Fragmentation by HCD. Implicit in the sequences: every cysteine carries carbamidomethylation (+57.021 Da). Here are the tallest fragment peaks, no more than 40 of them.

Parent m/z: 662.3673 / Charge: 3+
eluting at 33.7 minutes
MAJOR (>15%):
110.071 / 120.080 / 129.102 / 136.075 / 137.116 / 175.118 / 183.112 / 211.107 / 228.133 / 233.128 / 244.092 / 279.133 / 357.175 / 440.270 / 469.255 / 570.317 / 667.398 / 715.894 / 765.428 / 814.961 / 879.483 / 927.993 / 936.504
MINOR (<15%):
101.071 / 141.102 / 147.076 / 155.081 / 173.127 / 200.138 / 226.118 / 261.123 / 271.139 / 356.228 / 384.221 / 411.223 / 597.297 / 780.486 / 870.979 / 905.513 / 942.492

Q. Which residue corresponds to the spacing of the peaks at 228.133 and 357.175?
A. The separation is 129.042, consistent with glutamate (E) at residue mass 129.043.

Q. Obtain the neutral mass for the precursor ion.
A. Mass (neutral) 1984.080 Da, computed as (m/z − 1.00728) × 3.

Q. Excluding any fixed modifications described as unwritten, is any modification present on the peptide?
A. No, none.

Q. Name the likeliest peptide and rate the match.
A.
#1 INEVVTREYTINIHKR | 99%

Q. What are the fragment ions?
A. y1 (175.118), y3 (440.270), y5 (667.398), y6 (780.486), y11(2+) (715.894), y12(2+) (765.428), y13(2+) (814.961), y14(2+) (879.483), y15(2+) (936.504), b2 (228.133), b3 (357.175), y15-17(2+) (927.993), b2-17 (211.107), a2 (200.138), internal NE (244.092), H immonium (110.071), Y immonium (136.075)